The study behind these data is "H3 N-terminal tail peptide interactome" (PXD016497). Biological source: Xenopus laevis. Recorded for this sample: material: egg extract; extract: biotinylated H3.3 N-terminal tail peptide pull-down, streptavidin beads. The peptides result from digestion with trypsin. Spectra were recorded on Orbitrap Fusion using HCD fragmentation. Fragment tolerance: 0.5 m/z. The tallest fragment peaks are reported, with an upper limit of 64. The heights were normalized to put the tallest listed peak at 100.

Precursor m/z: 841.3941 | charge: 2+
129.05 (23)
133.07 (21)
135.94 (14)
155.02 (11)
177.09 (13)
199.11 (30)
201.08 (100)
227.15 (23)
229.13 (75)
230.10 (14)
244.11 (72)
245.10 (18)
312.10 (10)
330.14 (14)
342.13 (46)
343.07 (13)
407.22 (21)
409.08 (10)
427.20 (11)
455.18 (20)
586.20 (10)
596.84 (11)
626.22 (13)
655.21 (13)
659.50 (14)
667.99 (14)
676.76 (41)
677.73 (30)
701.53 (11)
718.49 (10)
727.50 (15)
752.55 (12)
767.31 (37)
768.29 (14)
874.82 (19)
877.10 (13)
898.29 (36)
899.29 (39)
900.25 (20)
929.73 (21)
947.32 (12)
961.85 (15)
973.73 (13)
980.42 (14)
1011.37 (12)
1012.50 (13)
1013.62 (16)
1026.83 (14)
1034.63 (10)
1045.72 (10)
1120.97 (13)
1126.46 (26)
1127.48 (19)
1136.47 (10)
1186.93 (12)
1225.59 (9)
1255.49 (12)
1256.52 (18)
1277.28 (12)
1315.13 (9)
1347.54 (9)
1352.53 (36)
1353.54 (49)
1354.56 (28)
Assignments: 201.08 = a2, 229.13 = b2, 244.11 = y2, 676.76 = y12^2, 767.31 = y7, 898.29 = y8, 1352.53 = y12, 1126.46 = y10 or b11-H2O, 129.05 = y1-H2O, 227.15 = y2-NH3, 407.22 = y3, 727.50 = y13^2, 330.14 = b3, 135.94 = Y immonium, 768.29 = y7 iso1, 1011.37 = y9, 1255.49 = y11, 427.20 = b4, 409.08 = b4-H2O, 312.10 = b3-H2O
Leading candidate: DITPEDIMSAAMYPK
Posterior probability: 99%
Modifications: none | Calculated mass: 1680.7739 Da | Precursor mass error: -0.1 ppm | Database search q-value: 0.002 | Observed mass: 1680.774 Da | Order not fixed by the main ion series: D1-I2, E5-D6, S9-M12, P14-K15